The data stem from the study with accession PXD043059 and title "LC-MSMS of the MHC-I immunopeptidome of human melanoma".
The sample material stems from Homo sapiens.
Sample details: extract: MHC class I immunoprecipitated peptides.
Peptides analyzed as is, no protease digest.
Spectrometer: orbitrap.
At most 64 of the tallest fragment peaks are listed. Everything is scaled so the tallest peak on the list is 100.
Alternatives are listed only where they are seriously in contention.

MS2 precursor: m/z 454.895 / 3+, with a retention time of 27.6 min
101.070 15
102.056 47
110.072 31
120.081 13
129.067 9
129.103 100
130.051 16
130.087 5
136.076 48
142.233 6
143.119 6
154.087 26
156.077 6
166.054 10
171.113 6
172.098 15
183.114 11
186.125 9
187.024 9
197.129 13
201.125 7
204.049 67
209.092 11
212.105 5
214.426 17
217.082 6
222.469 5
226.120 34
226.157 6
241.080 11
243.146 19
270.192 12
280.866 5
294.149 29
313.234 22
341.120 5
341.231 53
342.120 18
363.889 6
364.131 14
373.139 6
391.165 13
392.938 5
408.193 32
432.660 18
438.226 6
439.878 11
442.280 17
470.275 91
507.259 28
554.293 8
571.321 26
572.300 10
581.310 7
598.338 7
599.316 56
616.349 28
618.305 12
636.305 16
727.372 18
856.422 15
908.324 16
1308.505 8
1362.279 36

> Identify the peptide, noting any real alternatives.
1. RLAEEQEVNKM(+15.99) - 99%

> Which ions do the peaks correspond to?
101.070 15 ?
102.056 47 Imm-E
110.072 31 ?
120.081 13 ?
129.067 9 ?
129.103 100 ?
130.051 16 ?
130.087 5 ?
136.076 48 ?
142.233 6 ?
143.119 6 ?
154.087 26 ?
156.077 6 ?
166.054 10 y1
171.113 6 ?
172.098 15 ?
183.114 11 ?
186.125 9 ?
187.024 9 ?
197.129 13 ?
201.125 7 ?
204.049 67 ?
209.092 11 ?
212.105 5 ?
214.426 17 ?
217.082 6 ?
222.469 5 ?
226.120 34 ?
226.157 6 ?
241.080 11 ?
243.146 19 ?
270.192 12 b2
280.866 5 ?
294.149 29 y2
313.234 22 a3
341.120 5 ?
341.231 53 b3
342.120 18 ?
363.889 6 ?
364.131 14 ?
373.139 6 ?
391.165 13 y3-NH3
392.938 5 ?
408.193 32 y3
432.660 18 ?
438.226 6 ?
439.878 11 ?
442.280 17 a4
470.275 91 b4
507.259 28 y4
554.293 8 ?
571.321 26 a5
572.300 10 ?
581.310 7 b5-H2O
598.338 7 ?
599.316 56 b5
616.349 28 ?
618.305 12 ?
636.305 16 y5
727.372 18 b6
856.422 15 b7
908.324 16 ?
1308.505 8 ?
1362.279 36 ?

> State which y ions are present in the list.
y1, y2, y3, y4 and y5.